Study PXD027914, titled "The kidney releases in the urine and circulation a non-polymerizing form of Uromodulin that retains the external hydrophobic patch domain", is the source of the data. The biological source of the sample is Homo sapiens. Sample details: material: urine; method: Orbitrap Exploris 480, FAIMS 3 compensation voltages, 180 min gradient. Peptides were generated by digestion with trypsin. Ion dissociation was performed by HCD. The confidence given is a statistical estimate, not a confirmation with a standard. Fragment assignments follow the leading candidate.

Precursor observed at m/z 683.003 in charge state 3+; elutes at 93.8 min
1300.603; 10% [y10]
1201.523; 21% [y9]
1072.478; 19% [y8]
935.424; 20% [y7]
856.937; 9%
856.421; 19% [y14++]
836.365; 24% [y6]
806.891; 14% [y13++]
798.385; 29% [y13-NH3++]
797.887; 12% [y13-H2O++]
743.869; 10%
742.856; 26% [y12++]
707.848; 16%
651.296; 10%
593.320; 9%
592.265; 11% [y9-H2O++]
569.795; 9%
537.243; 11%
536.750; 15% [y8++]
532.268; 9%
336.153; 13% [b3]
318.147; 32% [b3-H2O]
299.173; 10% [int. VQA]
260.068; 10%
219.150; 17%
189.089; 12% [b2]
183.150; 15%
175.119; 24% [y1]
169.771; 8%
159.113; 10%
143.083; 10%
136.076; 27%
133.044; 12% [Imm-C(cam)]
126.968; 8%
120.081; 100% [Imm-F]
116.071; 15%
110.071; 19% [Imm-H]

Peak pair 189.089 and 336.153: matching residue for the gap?
The step is 147.064; phenylalanine (F) has residue mass 147.068 and matches it.

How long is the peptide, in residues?
It contains 17 residues.

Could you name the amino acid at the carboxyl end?
R = arginine.

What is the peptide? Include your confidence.
#1 STFVQALVEHVKEEC[Carbamidomethyl]DR [confident, 99%]

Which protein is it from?
Prosaposin (PSAP, P07602), residues 216 to 232.